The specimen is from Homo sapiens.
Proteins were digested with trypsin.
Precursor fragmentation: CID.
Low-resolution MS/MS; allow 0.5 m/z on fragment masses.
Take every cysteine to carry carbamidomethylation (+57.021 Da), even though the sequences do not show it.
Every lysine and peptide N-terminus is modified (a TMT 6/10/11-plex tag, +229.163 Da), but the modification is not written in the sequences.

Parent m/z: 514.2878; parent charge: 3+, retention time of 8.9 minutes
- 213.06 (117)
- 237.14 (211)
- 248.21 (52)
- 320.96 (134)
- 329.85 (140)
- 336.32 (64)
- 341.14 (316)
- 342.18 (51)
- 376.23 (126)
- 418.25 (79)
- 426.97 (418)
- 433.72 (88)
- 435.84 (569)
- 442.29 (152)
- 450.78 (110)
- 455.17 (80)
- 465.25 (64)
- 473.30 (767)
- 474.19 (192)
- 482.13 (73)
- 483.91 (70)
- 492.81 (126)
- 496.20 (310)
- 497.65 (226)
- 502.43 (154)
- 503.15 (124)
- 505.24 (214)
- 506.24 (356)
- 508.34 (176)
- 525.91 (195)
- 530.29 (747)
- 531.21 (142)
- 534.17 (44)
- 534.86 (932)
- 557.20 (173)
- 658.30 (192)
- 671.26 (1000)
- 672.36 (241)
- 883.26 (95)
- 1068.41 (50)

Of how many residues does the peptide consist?
Residue count: 10.

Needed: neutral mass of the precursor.
1539.842 Da, where the mass equals 3 times (m/z − 1.00728).

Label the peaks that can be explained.
y1 +K at 376.23, y2 +P at 473.30, y2 2+ at 237.14, y3 +G at 530.29, y4 +Q at 658.30, y4 2+ at 329.85, y6 2+ +PD at 435.84, y7 2+ +N at 492.81, b4 at 671.26, b4 2+ at 336.32, b6 +PD at 883.26, b6 2+ at 442.29, b7 2+ +Q at 506.24, b8 +G at 1068.41, b8 2+ at 534.86, y2-H2O at 455.17, y7-H2O 2+ at 483.91, b8-H2O 2+ at 525.91, b7-H2O 2+ or b7-NH3 2+ at 497.65, b3 or y8 2+ at 557.20, prec-H2O 3+ at 508.34, y2 M+1 at 474.19, y3 M+1 at 531.21, b4 M+1 at 672.36

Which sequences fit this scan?
1. QAQNPDQGPK (0.99)